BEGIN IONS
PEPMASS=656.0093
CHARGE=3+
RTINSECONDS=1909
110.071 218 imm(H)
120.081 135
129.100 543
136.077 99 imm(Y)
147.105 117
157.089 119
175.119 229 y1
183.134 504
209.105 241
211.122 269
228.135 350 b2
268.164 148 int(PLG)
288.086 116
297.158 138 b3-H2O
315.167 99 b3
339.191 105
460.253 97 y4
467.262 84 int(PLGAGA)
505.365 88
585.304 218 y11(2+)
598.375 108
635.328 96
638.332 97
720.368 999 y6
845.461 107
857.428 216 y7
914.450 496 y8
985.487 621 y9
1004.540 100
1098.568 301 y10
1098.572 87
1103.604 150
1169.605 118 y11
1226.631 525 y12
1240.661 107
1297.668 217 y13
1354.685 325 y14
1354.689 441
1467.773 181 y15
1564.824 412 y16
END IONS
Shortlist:
  LNSSPLGAGALAGHPYGIDR: 0.99
Modified residues: none
Elemental formula: C86H136N26O27
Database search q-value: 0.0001
Observed mass: 1965.006 Da
Order taken from the database: L1-N2, P15-Y16, G17-D19

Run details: Digestion enzyme: trypsin.